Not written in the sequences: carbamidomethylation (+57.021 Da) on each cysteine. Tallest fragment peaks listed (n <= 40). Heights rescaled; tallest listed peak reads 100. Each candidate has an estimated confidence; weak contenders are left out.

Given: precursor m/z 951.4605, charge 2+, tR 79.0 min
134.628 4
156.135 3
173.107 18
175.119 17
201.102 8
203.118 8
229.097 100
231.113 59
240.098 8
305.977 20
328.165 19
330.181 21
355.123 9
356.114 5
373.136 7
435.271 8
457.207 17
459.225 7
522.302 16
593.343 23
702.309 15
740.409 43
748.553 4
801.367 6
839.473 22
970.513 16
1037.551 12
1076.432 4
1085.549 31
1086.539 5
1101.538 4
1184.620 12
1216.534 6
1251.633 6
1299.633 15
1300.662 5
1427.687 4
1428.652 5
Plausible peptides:
1. [Delta:H(2)C(2)]-FGVEQDVDM[Oxidation]VFASFIR (confidence 0.90)
PTMs: an acetaldehyde adduct on the N-terminus and oxidation on M9
Matched intensity: 45%
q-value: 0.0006
Species: Homo sapiens
Observed mass: 1900.906 Da
Peaks accounted for:
  175.119 y1
  203.118 a2
  231.113 b2
  330.181 b3
  355.123 EQD-H2O internal
  373.136 EQD internal
  435.271 y3
  459.225 b4
  522.302 y4
  593.343 y5
  702.309 b6
  740.409 y6
  839.473 y7
  1101.538 y9
  1251.633 y11-CH4SO

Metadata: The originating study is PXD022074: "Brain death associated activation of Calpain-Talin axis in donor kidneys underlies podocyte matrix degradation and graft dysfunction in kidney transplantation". The sample comes from Homo sapiens. Sample details: run type: fraction series; material: kidney cortex biopsy, pooled; fraction: gel slice 12. The protein sample was treated with trypsin for digestion. MS instrument: Q Exactive HF.